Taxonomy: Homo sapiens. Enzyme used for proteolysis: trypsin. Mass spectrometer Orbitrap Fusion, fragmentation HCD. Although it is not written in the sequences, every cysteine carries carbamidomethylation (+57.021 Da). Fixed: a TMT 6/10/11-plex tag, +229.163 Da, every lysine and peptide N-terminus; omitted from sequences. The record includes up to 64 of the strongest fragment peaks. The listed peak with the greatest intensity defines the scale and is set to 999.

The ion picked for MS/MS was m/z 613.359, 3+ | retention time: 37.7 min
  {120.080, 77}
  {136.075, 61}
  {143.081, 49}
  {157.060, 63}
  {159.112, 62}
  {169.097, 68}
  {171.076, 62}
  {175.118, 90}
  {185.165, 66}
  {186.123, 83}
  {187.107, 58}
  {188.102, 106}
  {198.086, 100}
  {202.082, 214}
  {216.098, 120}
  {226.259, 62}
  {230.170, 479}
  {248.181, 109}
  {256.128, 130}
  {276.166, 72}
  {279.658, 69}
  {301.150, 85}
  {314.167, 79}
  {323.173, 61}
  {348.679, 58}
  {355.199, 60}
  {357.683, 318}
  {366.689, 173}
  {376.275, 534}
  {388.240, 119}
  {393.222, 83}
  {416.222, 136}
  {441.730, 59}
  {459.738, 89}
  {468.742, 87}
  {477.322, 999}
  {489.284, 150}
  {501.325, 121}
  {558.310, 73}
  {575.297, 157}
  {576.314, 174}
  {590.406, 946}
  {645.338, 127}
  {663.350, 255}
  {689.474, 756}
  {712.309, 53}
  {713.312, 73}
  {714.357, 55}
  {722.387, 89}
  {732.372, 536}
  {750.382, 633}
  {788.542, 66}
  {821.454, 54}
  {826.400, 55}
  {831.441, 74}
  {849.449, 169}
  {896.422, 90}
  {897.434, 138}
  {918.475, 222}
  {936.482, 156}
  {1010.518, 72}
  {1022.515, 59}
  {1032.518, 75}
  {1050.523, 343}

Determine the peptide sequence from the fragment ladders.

The neutral mass is 1837.055 Da for the 3+ precursor at m/z 613.359.

y ions in order from the C-terminus, measured from water plus a proton (19.018):
y1 376.275: +357.257 = K(+229.16)
y2 477.322: +101.047 = T
y3 590.406: +113.084 = L/I
y4 689.474: +99.068 = V
y5 788.542: +99.068 = V
MH+ - last y ion: 1049.52 = unidentified residues

b-ion series, N-terminus onward, starting at 1.007 (a proton):
b2 388.240: +387.233 = tentatively A + S, or G + T, after taking off the terminal +229.16, order unknown
b3 489.284: +101.044 = T
b4 576.314: +87.030 = S
b5 663.350: +87.036 = S
b6 750.382: +87.032 = S
b7 849.449: +99.067 = V
b8 936.482: +87.033 = S
b9 1050.523: +114.041 = N

That gives {387.233}TSSSVSNVVLTK; these steps do not settle the rest. I and L are not distinguished.

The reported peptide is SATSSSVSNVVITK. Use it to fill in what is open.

Gap 387.233 -> (tmt)-SA (387.232)
The peptide's calculated mass is 1837.056 Da.

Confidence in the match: confident
Fragment annotation: {"159.11": "int(SV-CO)", "169.10": "int(SV-H2O)", "187.11": "int(SV)", "202.08": "int(SN)", "230.17": "tag ion", "301.15": "int(VSN)", "376.28": "y1", "388.24": "b2", "477.32": "y2", "489.28": "b3", "558.31": "b4-H2O", "576.31": "b4", "590.41": "y3", "645.34": "b5-H2O", "663.35": "b5", "689.47": "y4", "722.39": "a6", "732.37": "b6-H2O", "750.38": "b6", "788.54": "y5", "821.45": "a7", "831.44": "b7-H2O", "849.45": "b7", "918.48": "b8-H2O", "936.48": "b8", "1032.52": "b9-H2O", "1050.52": "b9"}